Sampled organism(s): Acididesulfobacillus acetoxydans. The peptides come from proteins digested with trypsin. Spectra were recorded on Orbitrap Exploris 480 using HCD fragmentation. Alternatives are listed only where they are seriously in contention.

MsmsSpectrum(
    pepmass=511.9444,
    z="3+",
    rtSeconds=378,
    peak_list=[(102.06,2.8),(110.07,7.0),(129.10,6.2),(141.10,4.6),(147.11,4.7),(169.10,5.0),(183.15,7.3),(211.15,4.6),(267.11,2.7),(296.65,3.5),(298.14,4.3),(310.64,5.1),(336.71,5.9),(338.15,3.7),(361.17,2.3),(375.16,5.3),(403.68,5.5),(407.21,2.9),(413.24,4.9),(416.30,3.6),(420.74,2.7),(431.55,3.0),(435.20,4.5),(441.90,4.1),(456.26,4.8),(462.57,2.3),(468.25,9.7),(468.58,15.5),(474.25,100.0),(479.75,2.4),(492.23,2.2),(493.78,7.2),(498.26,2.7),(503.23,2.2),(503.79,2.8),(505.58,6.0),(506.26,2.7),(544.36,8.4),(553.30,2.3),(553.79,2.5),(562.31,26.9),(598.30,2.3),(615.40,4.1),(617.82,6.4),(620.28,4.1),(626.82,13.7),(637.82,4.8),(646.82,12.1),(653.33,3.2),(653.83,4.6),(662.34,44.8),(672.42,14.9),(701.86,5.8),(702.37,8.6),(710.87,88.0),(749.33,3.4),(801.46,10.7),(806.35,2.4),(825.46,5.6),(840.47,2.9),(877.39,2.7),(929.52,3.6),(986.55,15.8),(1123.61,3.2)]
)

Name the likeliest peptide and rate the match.
LPAEHGQEGAQLRK
Chance of being right: 99%

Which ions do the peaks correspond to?
147.11 -> y1, 416.30 -> y3, 544.36 -> y4, 615.40 -> y5, 672.42 -> y6, 336.71 -> y6 2+, 801.46 -> y7, 929.52 -> y8, 986.55 -> y9, 493.78 -> y9 2+, 1123.61 -> y10, 562.31 -> y10 2+, 626.82 -> y11 2+, 662.34 -> y12 2+, 441.90 -> y12 3+, 710.87 -> y13 2+, 474.25 -> y13 3+, 211.15 -> b2, 129.10 -> y1-H2O, 456.26 -> y8-H2O 2+, 553.30 -> y10-H2O 2+, 553.79 -> y10-NH3 2+, 617.82 -> y11-H2O 2+, 653.33 -> y12-H2O 2+, 653.83 -> y12-NH3 2+, 701.86 -> y13-H2O 2+, 702.37 -> y13-NH3 2+, 183.15 -> a2, 141.10 -> internal PA-CO, 169.10 -> internal PA, 267.11 -> internal EH, 298.14 -> internal PAE, 338.15 -> internal AEH, 435.20 -> internal PAEH, 492.23 -> internal PAEHG, 620.28 -> internal PAEHGQ, 102.06 -> E immonium, 110.07 -> H immonium